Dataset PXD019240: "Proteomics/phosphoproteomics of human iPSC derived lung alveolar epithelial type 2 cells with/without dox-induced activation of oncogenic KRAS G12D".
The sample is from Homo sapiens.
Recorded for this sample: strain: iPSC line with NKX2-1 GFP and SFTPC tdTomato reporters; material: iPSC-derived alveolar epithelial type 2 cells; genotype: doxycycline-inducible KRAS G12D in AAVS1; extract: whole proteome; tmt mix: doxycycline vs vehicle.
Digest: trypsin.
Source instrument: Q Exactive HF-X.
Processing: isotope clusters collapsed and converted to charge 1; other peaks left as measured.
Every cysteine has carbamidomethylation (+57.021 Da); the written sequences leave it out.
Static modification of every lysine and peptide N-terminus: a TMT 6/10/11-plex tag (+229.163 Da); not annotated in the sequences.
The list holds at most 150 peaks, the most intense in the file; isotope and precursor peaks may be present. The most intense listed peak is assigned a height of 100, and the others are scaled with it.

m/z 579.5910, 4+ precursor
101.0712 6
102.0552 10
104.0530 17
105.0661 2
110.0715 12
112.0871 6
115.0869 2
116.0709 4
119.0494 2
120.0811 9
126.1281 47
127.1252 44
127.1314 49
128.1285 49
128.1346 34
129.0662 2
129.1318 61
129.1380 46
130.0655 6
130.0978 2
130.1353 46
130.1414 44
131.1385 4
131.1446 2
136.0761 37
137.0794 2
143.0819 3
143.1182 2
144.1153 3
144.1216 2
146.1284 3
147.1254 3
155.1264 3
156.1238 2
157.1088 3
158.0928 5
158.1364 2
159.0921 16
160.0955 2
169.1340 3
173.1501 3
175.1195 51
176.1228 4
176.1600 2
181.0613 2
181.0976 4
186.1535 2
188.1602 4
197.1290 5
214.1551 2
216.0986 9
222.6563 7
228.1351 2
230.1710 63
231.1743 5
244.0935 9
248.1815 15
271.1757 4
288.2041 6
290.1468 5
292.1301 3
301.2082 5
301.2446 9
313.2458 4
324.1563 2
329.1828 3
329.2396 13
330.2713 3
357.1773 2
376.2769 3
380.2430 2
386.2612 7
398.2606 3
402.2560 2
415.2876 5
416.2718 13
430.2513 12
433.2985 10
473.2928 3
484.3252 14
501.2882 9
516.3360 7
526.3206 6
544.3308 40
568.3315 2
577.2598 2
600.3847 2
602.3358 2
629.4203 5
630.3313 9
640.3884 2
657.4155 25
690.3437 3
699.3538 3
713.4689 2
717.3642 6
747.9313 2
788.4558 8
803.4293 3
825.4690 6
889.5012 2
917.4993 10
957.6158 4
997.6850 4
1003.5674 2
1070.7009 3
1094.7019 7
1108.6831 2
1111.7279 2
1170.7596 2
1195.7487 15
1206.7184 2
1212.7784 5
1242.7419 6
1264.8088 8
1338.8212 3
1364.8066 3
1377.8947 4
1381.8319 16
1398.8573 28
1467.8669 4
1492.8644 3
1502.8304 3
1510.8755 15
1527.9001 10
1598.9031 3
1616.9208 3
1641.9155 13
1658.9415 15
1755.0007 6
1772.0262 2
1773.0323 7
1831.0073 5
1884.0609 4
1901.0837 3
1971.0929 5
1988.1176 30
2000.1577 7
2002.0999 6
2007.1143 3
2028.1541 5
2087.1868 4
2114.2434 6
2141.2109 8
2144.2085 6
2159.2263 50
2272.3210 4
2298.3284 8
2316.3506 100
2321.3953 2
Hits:
1. VSQLMEWTNKRPVIR	99%
Mods: only the fixed ones | Elemental formula: C98[13C]8H177N27[15N]2O26S | Monoisotopic mass: 2314.3349 Da | Backbone bonds with an ion: 12 of 14 | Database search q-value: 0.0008 | Source protein: Dolichyl-diphosphooligosaccharide--protein glycosyltransferase subunit MAGT1 (MAGT1, Q9H0U3) | Location: 41-55 | Organism: Homo sapiens
Peak assignments:
- 101.07: immonium Q
- 102.06: immonium E
- 104.05: immonium M
- 112.09: immonium R-NH3
- 126.13: reporter
- 127.13: reporter
- 127.13: reporter
- 128.13: reporter
- 128.13: reporter
- 129.13: reporter
- 129.14: reporter
- 130.14: reporter
- 130.14: reporter
- 131.14: reporter
- 131.14: reporter
- 157.11: y1-H2O
- 158.09: y1-NH3
- 159.09: immonium W
- 160.10: immonium W M+1
- 175.12: y1
- 176.12: y1 M+1
- 230.17: cleaved tag
- 231.17: cleaved tag M+1
- 271.18: y2-NH3
- 288.20: y2
- 301.24: a1
- 329.18: int SQL
- 329.24: b1
- 398.26: b2-H2O
- 416.27: b2
- 484.33: y4
- 516.34: a3
- 526.32: b3-H2O
- 544.33: b3
- 629.42: a4
- 640.39: b4-NH3
- 657.42: b4
- 788.46: b5
- 889.50: a6
- 917.50: b6
- 997.69: y6
- 1094.70: y7-NH3
- 1111.73: y7
- 1195.75: y8-NH3
- 1212.78: y8
- 1381.83: y9-NH3
- 1398.86: y9
- 1510.88: y10-NH3
- 1527.90: y10
- 1641.92: y11-NH3
- 1658.94: y11
- 1755.00: y12-NH3
- 1772.03: y12
- 2000.16: a13
- 2028.15: b13